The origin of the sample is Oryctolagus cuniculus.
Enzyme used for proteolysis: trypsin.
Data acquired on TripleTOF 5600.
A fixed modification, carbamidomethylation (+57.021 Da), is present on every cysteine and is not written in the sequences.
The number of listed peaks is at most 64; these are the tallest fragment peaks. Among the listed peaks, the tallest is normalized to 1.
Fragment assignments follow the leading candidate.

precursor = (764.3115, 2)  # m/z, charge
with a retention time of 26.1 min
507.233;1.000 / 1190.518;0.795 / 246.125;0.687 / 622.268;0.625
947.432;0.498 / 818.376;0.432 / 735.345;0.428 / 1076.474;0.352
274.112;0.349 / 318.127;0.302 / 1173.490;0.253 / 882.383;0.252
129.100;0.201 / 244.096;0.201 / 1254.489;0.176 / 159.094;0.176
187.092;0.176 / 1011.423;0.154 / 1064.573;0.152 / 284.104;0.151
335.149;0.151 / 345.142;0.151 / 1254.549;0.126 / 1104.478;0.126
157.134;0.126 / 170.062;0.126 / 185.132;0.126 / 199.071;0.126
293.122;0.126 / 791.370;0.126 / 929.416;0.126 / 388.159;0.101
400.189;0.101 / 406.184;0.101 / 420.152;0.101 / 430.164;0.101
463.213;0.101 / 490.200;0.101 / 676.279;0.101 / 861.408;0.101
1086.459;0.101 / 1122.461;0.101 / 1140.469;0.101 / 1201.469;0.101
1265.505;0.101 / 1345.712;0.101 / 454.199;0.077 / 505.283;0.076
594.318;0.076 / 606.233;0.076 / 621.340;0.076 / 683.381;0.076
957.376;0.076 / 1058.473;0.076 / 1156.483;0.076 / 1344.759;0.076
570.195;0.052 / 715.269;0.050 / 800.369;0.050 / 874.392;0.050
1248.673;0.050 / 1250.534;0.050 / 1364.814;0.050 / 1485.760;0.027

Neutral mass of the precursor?
1526.608 Da, where the mass equals 2 times (m/z − 1.00728).

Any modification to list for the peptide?
Yes, it is modified: oxidation on M6.

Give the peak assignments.
y2 = 335.15 | y3 = 406.18 | y4 = 507.23 | y5 = 622.27 | y6 = 735.35 | y7 = 882.38 | y8 = 1011.42 | y9 = 1140.47 | y10 = 1254.49 | b3 = 388.16 | y2-NH3 = 318.13 | y4-NH3 = 490.20 | y9-CH4SO = 1076.47 | y10-CH4SO = 1190.52 | a2 = 246.13 | W immonium = 159.09

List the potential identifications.
SWNEEM(ox)LDTACR
Estimated probability: 0.99

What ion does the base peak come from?
m/z 507.233 = y4; the last 4 residues (TACR), charge 1+.

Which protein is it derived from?
Aldehyde oxidase 1 (AOX1, P80456), residues 484 to 495.

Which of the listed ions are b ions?
b3.

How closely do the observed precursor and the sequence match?
From the calculated m/z, 764.3138, an error of -3.0 ppm follows.